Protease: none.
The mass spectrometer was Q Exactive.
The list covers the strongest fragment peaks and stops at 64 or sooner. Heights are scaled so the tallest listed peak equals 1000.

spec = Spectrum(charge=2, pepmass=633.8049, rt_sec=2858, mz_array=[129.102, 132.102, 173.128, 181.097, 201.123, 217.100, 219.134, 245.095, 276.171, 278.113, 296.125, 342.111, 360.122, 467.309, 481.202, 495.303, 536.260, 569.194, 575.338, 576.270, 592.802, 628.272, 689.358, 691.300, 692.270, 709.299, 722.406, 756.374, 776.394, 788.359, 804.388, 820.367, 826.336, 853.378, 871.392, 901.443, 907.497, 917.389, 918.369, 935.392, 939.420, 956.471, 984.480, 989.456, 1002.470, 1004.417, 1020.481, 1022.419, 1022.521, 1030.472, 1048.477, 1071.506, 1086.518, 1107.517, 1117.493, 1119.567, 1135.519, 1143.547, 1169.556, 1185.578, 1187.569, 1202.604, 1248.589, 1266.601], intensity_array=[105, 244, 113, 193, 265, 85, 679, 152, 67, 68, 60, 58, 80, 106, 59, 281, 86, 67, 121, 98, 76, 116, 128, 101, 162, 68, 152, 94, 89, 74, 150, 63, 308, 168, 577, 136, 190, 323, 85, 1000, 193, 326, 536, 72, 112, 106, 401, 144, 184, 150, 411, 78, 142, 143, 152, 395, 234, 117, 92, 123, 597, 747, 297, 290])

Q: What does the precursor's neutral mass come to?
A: First m/z − 1.00728, then × 2: 1265.595 Da.

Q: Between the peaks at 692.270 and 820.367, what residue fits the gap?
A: The separation is 128.097, consistent with lysine (K) at residue mass 128.095.

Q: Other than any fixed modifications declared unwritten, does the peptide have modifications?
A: Yes. Modification(s): oxidation on M1.

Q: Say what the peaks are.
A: 132.10 -> y1; 219.13 -> y2; 575.34 -> y5; 722.41 -> y6; 1022.52 -> y9; 1119.57 -> y10; 245.10 -> b2; 360.12 -> b3; 692.27 -> b6; 820.37 -> b7; 935.39 -> b8; 1048.48 -> b9; 201.12 -> y2-H2O; 181.10 -> b2-CH4SO; 296.13 -> b3-CH4SO; 342.11 -> b3-H2O; 481.20 -> b5-CH4SO; 628.27 -> b6-CH4SO; 871.39 -> b8-CH4SO; 917.39 -> b8-H2O; 918.37 -> b8-NH3; 984.48 -> b9-CH4SO; 1030.47 -> b9-H2O; 1071.51 -> b10-CH4SO; 1117.49 -> b10-H2O; 217.10 -> a2; 1020.48 -> a9; 1266.60 -> precursor

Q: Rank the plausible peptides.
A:
1. M(ox)PDGQFKDISL (confidence 99%)

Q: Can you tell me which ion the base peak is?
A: At m/z 935.392: b8, corresponding to the first 8 residues (MPDGQFKD), charge 1+.

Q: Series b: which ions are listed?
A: b2, b3, b6, b7, b8 and b9.

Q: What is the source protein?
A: Peroxiredoxin-1 (PRDX1, Q06830), residues 21 to 31.

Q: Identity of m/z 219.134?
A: It is y2 at m/z 219.134: the last 2 residues (SL), charge 1+.